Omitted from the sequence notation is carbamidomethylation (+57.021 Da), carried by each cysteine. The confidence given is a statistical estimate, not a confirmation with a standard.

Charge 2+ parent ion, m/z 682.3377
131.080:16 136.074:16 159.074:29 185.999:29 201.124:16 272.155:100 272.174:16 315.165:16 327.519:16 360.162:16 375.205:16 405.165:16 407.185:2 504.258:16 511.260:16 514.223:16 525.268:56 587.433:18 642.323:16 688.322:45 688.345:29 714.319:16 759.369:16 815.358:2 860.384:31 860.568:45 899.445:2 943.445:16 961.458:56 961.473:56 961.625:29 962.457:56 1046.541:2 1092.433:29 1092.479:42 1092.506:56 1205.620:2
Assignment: SALMTTAYTNYK
Confidence in the match: highly likely
Modifications: none
Calculated monoisotopic mass: 1362.6490 Da
Share of listed intensity explained: 53%
Cleavages seen: 7 of 11
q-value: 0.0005
Precursor neutral mass: 1362.661 Da
Fragment assignments:
mz,ion
131.080,a2
136.074,Imm-Y
159.074,b2
272.155,b3
407.185,y3-NH3
504.258,b5
525.268,y4
688.322,y5
759.369,y6
860.384,y7
943.445,y8-H2O
961.458,y8
962.457,y8 M+1
1092.506,y9
1205.620,y10

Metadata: The specimen is from Vitis vinifera. Conditions of this sample: material: leaf apoplastic fluid; extract: apoplastic proteins, methanol/ammonium acetate precipitated, in-gel trypsin digest. Digested with trypsin. What were the spectra measured on? TripleTOF 6600.